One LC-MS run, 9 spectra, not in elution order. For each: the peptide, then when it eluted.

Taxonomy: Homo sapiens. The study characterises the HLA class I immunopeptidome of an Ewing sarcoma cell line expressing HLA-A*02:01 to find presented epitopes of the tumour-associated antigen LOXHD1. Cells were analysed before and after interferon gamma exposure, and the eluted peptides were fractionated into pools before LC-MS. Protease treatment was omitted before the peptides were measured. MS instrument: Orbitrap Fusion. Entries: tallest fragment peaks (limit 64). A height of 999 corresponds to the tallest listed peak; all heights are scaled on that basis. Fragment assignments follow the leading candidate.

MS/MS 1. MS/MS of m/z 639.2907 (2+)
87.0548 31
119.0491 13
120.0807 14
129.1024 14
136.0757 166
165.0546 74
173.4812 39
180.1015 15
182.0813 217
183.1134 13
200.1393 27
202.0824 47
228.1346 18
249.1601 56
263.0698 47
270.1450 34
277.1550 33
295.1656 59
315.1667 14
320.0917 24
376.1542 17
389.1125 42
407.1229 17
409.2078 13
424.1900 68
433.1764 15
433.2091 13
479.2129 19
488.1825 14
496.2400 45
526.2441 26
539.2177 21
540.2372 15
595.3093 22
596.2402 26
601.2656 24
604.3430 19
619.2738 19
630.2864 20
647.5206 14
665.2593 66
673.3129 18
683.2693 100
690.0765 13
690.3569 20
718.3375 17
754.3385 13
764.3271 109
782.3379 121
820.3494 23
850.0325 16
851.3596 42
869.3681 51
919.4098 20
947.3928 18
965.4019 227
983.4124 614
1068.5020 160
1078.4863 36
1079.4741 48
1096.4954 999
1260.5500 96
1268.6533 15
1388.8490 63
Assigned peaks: 182.0813 (y1 +Y), 295.1656 (y2 +I), 409.2078 (y3 +N), 496.2400 (y4 +S), 595.3093 (y5 +V), 277.1550 (b2 +YL), 424.1900 (b3 +M[Oxidation]), 539.2177 (b4 +D), 596.2402 (b5 +G), 683.2693 (b6 +S), 782.3379 (b7 +V), 869.3681 (b8 +S), 983.4124 (b9 +N), 1096.4954 (b10 +I), 479.2129 (y4-NH3), 619.2738 (b6-CH4SO), 665.2593 (b6-H2O), 718.3375 (b7-CH4SO), 764.3271 (b7-H2O), 851.3596 (b8-H2O), 919.4098 (b9-CH4SO), 965.4019 (b9-H2O), 1078.4863 (b10-H2O), 1079.4741 (b10-NH3), 249.1601 (a2), 754.3385 (a7), 1068.5020 (a10), 630.2864 (prec-H2O²⁺), 200.1393 (internal NI-CO), 202.0824 (internal SN), 228.1346 (internal NI), 263.0698 (internal M[Oxidation]D), 315.1667 (internal SNI), 320.0917 (internal M[Oxidation]DG), 376.1542 (internal LM[Oxidation]D), 407.1229 (internal M[Oxidation]DGS), 433.1764 (internal LM[Oxidation]DG), 87.0548 (imm N), 136.0757 (imm Y)
Likeliest peptide: YLM[Oxidation]DGSVSNIY - 99%
Recorded at 68.9 min

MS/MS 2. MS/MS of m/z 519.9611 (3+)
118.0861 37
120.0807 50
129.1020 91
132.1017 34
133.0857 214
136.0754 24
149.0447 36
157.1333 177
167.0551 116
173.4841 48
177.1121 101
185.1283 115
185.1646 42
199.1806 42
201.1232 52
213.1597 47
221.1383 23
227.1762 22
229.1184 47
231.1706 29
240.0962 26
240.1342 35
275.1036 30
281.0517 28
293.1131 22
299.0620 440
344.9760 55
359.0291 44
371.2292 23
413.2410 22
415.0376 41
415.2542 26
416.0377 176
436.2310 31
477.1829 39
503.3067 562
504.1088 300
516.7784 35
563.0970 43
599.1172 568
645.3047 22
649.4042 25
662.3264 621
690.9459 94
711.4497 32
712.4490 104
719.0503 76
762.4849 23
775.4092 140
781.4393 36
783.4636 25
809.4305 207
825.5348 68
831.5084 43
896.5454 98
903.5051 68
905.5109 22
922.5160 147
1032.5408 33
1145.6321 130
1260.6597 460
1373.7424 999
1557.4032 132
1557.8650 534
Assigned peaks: 436.2310 (y3 +FNR), 662.3264 (y5 +PE), 775.4092 (y6 +L), 903.5051 (y7 +K), 1032.5408 (y8 +E), 516.7784 (y8²⁺), 1145.6321 (y9 +L), 1260.6597 (y10 +D), 1373.7424 (y11 +L), 185.1283 (b2 +AL), 413.2410 (b4 +LD), 783.4636 (b7 +LEK), 896.5454 (b8 +L), 645.3047 (y5-NH3), 157.1333 (a2), 1557.8650 (prec), 371.2292 (internal LEK), 120.0807 (imm F)
Likeliest peptide: ALLDLEKLPEFNR - 99%
Recorded at 81.2 min

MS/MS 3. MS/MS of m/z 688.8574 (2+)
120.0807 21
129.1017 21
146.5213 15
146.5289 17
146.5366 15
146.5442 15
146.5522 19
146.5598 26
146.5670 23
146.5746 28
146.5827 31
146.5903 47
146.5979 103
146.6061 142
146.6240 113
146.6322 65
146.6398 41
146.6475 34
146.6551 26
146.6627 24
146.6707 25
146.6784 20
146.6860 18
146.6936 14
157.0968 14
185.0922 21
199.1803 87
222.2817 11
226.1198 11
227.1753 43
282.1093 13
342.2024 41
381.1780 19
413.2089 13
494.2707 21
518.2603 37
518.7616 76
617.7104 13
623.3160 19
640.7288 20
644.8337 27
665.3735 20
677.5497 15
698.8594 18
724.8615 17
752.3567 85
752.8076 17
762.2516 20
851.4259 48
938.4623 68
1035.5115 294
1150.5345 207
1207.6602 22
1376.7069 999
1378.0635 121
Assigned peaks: 494.2707 (y4), 623.3160 (y5 +E), 752.3567 (y6 +E), 851.4259 (y7 +V), 938.4623 (y8 +S), 1035.5115 (y9 +P), 518.2603 (y9²⁺), 1150.5345 (y10 +D), 227.1753 (b2 +LL), 342.2024 (b3 +D), 199.1803 (a2), 1376.7069 (prec), 120.0807 (imm F)
Likeliest peptide: LLDPSVEETFRA - 99%
Recorded at 69.6 min

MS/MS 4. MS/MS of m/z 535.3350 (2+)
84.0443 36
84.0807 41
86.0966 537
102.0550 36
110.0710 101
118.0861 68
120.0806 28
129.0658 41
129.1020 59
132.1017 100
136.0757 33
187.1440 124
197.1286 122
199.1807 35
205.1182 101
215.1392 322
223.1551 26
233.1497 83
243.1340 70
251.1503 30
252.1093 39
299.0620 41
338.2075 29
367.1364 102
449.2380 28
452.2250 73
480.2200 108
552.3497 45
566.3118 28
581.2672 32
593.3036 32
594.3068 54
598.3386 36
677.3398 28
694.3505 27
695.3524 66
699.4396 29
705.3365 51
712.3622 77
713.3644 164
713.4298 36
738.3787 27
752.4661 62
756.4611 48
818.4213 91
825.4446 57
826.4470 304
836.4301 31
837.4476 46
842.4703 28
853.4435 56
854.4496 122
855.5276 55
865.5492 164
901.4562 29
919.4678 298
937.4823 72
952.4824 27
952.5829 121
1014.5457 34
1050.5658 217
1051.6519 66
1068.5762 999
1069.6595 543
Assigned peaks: 118.0861 (y1 +V), 205.1182 (y2 +S), 699.4396 (y7), 756.4611 (y8 +G), 855.5276 (y9 +V), 215.1392 (b2 +LT), 752.4661 (b8), 865.5492 (b9 +L), 952.5829 (b10 +S), 197.1286 (b2-H2O), 187.1440 (a2), 1069.6595 (prec), 84.0807 (imm K-NH3), 86.0966 (imm L/I)
Likeliest peptide: LTVGPKGVLSV - 99%
Recorded at 66.0 min

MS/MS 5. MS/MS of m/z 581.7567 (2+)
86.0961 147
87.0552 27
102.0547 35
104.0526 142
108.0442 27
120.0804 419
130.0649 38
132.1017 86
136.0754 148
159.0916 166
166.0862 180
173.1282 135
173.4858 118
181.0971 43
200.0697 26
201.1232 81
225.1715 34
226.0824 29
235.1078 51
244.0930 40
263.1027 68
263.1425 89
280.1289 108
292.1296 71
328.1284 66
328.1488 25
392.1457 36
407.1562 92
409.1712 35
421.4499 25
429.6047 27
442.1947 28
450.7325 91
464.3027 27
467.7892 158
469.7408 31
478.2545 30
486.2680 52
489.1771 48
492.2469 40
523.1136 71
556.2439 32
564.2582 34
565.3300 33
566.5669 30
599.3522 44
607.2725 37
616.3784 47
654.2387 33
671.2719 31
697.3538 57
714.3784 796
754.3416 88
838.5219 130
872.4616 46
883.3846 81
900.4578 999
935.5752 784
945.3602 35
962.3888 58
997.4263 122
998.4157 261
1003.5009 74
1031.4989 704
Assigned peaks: 166.0862 (y1 +F), 280.1289 (y2 +N), 409.1712 (y3 +E), 556.2439 (y4 +F), 671.2719 (y5 +D), 962.3888 (y7 +YQ), 201.1232 (b2 +SL), 492.2469 (b4 +YQ), 607.2725 (b5 +D), 754.3416 (b6 +F), 883.3846 (b7 +E), 997.4263 (b8 +N), 263.1027 (y2-NH3), 392.1457 (y3-NH3), 654.2387 (y5-NH3), 945.3602 (y7-NH3), 173.1282 (a2), 407.1562 (internal YQD), 86.0961 (imm L/I), 87.0552 (imm N), 102.0547 (imm E), 120.0804 (imm F), 136.0754 (imm Y)
Likeliest peptide: SLYQDFENF - 99%
Recorded at 94.6 min

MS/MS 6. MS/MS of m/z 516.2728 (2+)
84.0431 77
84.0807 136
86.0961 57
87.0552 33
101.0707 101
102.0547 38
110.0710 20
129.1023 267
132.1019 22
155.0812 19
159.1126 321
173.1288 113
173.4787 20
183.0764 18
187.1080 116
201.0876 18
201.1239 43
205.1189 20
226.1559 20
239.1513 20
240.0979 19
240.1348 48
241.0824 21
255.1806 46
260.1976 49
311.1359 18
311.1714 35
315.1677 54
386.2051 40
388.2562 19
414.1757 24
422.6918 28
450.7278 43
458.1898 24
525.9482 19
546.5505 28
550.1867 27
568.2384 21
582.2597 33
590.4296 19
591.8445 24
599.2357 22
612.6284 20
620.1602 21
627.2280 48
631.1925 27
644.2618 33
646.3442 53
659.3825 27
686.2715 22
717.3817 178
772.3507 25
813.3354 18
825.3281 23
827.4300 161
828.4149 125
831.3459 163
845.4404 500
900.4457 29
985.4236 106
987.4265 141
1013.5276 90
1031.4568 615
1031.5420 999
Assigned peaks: 132.1019 (y1 +L), 260.1976 (y2 +K), 388.2562 (y3 +Q), 646.3442 (y5 +EE), 717.3817 (y6 +A), 845.4404 (y7 +Q), 187.1080 (b2 +SV), 315.1677 (b3 +Q), 386.2051 (b4 +A), 772.3507 (b7 +EEQ), 900.4457 (b8 +K), 450.7278 (b8²⁺), 827.4300 (y7-H2O), 828.4149 (y7-NH3), 159.1126 (a2), 1031.5420 (prec), 458.1898 (internal QAEE), 84.0807 (imm K-NH3), 86.0961 (imm L/I), 101.0707 (imm Q), 102.0547 (imm E)
Likeliest peptide: SVQAEEQKL - 99%
Recorded at 30.3 min

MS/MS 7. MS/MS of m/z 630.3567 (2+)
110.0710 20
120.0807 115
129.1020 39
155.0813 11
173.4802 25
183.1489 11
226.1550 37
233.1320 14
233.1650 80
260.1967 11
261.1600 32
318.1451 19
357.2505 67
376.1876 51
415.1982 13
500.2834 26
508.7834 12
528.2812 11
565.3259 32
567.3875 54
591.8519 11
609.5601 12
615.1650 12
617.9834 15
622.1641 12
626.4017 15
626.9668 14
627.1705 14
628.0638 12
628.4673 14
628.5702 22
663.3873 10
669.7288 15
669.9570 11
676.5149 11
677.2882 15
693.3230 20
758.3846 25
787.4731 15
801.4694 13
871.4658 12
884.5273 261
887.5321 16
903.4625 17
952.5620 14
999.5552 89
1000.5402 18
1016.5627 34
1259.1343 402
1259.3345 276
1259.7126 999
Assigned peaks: 260.1967 (y2 +KL), 357.2505 (y3 +P), 567.3875 (y5 +PL), 787.4731 (y7 +GY), 884.5273 (y8 +P), 999.5552 (y9 +D), 500.2834 (y9²⁺), 261.1600 (b2 +FL), 376.1876 (b3 +D), 693.3230 (b6 +PGY), 903.4625 (b8 +PL), 233.1650 (a2), 1259.7126 (prec), 318.1451 (internal PGY), 415.1982 (internal PGYP), 528.2812 (internal PGYPL), 120.0807 (imm F)
Likeliest peptide: FLDPGYPLPKL - 99%
Recorded at 86.9 min

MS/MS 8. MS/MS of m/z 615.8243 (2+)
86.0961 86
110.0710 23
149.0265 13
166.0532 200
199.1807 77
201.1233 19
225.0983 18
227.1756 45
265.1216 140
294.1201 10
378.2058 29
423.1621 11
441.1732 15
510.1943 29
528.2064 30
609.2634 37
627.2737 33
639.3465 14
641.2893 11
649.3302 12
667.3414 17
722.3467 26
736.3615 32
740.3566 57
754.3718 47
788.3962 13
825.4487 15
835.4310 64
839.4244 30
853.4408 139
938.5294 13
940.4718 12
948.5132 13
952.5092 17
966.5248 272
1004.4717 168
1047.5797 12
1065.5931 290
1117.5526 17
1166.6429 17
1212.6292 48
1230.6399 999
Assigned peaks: 166.0532 (y1 +M[Oxidation]), 265.1216 (y2 +V), 378.2058 (y3 +I), 788.3962 (y7), 1004.4717 (y9 +SE), 1117.5526 (y10 +L), 227.1756 (b2 +IL), 667.3414 (b6), 754.3718 (b7 +S), 853.4408 (b8 +V), 966.5248 (b9 +I), 1065.5931 (b10 +V), 201.1233 (y2-CH4SO), 940.4718 (y9-CH4SO), 649.3302 (b6-H2O), 736.3615 (b7-H2O), 835.4310 (b8-H2O), 948.5132 (b9-H2O), 1047.5797 (b10-H2O), 199.1807 (a2), 639.3465 (a6), 825.4487 (a8), 938.5294 (a9), 1230.6399 (prec), 225.0983 (internal SH), 441.1732 (internal SESH), 86.0961 (imm L/I), 110.0710 (imm H)
Likeliest peptide: ILSESHSVIVM[Oxidation] - 99%
Recorded at 48.4 min

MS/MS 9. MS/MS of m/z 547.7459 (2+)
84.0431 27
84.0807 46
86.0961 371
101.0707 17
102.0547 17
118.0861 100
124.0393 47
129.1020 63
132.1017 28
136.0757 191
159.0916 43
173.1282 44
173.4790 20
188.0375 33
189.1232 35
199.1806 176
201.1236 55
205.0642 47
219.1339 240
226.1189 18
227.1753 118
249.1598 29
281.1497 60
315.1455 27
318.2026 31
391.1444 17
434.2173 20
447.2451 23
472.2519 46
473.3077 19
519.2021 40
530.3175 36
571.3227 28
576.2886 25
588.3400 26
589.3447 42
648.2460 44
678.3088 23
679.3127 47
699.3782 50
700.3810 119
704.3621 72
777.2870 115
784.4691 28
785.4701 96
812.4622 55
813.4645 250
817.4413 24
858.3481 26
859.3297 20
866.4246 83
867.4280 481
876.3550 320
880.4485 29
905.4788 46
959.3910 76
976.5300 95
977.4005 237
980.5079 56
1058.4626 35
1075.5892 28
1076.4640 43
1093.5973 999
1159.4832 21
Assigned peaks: 118.0861 (y1 +V), 219.1339 (y2 +T), 318.2026 (y3 +V), 447.2451 (y4 +E), 576.2886 (y5 +E), 205.0642 (b2 +GM[Oxidation]), 391.1444 (b3 +W), 519.2021 (b4 +Q), 648.2460 (b5 +E), 777.2870 (b6 +E), 876.3550 (b7 +V), 977.4005 (b8 +T), 201.1236 (y2-H2O), 858.3481 (b7-H2O), 859.3297 (b7-NH3), 959.3910 (b8-H2O), 84.0431 (imm E-H2O), 101.0707 (imm Q), 102.0547 (imm E), 159.0916 (imm W)
Likeliest peptide: GM[Oxidation]WQEEVTV - 99%
Recorded at 67.6 min